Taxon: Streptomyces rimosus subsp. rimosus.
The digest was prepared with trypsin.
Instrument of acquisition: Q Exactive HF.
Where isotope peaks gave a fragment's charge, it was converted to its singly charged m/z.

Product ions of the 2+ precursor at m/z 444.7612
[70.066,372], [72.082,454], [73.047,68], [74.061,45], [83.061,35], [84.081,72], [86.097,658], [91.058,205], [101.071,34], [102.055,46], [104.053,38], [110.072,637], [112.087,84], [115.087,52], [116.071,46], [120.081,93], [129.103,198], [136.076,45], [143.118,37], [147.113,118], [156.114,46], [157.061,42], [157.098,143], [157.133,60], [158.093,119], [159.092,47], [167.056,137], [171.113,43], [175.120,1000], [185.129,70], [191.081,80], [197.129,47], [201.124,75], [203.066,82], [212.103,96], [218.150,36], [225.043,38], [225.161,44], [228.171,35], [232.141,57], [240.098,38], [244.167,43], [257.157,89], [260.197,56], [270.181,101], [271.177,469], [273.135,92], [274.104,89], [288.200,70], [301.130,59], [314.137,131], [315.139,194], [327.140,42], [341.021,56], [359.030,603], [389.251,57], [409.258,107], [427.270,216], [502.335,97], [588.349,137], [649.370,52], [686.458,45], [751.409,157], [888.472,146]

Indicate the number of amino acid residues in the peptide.
8 residues long.

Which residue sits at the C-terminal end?
R, that is, arginine.

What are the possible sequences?
SDALLLTR (confidence 95%)

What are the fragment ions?
74.061 -> imm(T) | 86.097 -> imm(L/I) | 112.087 -> imm(R-NH3) | 158.093 -> y_1-NH3 | 175.120 -> y_1 | 203.066 -> b_2 | 274.104 -> b_3 | 389.251 -> y_3 | 502.335 -> y_4 | 686.458 -> y_6

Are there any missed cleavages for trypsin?
No.

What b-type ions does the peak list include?
b2 and b3.